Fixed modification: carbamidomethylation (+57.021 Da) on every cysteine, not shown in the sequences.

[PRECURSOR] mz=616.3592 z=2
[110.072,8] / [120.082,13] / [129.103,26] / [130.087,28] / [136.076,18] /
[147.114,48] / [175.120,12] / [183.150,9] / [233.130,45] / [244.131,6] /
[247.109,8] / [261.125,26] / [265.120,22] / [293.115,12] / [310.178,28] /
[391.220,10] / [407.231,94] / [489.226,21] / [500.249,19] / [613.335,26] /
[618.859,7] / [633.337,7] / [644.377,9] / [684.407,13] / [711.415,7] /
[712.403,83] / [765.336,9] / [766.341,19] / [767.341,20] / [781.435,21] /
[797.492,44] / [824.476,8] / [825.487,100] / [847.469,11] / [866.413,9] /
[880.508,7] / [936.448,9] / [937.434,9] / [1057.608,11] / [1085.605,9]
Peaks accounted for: 129.103: y1-H2O | 130.087: y1-NH3 | 136.076: imm Y | 147.114: y1 | 233.130: int PY-CO | 261.125: int PY | 310.178: y2 | 407.231: y3 | 500.249: b4 | 613.335: b5 | 684.407: a6 | 712.403: b6 | 797.492: a7 | 825.487: b7 | 1057.608: a9 | 1085.605: b9
Leading candidate: VREDLVIPYK, 0.99
Modifications: none
Theoretical neutral mass: 1230.6972 Da
Share of listed intensity explained: 69%
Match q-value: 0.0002
Protein match: Uncharacterized protein (CAALFM_C601210WA, A0A1D8PPK2)
Position in protein: 5-14

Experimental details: The sample was sourced from Candida albicans. Recorded for this sample: material: isolated mitochondria; extract: FASP trypsin digest. Cleavage enzyme: trypsin. Spectra were acquired by HCD fragmentation; the instrument was LTQ Orbitrap Elite.